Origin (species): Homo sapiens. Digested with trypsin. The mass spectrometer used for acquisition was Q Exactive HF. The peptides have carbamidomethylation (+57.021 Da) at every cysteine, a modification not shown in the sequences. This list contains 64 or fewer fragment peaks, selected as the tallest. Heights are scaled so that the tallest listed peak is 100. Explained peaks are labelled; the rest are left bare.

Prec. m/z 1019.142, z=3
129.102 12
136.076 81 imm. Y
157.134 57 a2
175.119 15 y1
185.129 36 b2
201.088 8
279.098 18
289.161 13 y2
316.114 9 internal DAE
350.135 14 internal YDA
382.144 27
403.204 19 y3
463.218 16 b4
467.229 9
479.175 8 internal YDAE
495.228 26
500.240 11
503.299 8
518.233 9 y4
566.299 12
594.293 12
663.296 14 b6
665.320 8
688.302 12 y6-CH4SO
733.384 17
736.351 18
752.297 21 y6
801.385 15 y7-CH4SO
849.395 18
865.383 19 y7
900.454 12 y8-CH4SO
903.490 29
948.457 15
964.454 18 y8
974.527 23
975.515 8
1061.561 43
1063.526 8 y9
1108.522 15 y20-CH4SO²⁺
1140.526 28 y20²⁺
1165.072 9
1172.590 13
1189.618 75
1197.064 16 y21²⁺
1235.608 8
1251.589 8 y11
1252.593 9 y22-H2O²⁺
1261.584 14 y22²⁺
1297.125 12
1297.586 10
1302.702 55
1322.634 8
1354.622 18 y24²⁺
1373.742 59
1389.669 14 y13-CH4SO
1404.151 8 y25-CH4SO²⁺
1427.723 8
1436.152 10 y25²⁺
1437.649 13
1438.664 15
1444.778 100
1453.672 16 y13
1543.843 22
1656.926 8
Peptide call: ALYDAELSQMQ[+0.9840]THISDTSVVLSM[+15.9949]DNNR
Probability correct: 50%
Lower-ranked matches: ALYDAELSQ[+0.9840]MQTHISDTSVVLSM[+15.9949]DNNR [45%]